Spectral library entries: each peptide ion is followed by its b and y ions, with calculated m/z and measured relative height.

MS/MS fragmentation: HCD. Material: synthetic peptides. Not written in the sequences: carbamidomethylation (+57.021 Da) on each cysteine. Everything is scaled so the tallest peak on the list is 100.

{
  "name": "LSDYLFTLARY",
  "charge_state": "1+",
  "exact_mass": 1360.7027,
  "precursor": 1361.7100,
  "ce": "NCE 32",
  "ions": [[316.150, 11, "b3"], [338.182, 4, "y2"], [409.219, 4, "y3"], [479.214, 17, "b4"], [522.303, 6, "y4"], [592.298, 10, "b5"], [623.351, 6, "y5"], [739.366, 5, "b6"], [770.420, 3, "y6"], [840.414, 5, "b7"], [883.504, 19, "y7"], [953.498, 3, "b8"], [1046.567, 100, "y8"], [1161.594, 5, "y9"], [1180.636, 15, "b10"]]
}

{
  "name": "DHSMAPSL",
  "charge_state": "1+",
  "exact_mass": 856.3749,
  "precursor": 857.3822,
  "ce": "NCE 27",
  "ions": [[253.093, 24, "b2"], [316.187, 18, "y3"], [340.125, 31, "b3"], [387.224, 6, "y4"], [471.166, 35, "b4"], [542.203, 100, "b5"]]
}

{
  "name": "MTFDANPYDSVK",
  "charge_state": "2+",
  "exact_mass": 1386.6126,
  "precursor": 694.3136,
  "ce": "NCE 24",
  "ions": [[147.113, 7, "y1"], [233.095, 54, "b2"], [246.181, 2, "y2"], [333.213, 9, "y3"], [354.682, 1, "y6^2+"], [380.164, 4, "b3"], [448.240, 6, "y4"], [495.191, 19, "b4"], [566.228, 12, "b5"], [578.269, 40, "y10^2+"], [611.304, 3, "y5"], [628.793, 22, "y11^2+"], [680.271, 15, "b6"], [708.356, 93, "y6"], [822.399, 53, "y7"], [893.436, 40, "y8"], [1008.463, 60, "y9"], [1055.414, 2, "b9"], [1155.532, 100, "y10"], [1241.514, 1, "b11"], [1256.579, 22, "y11"]]
}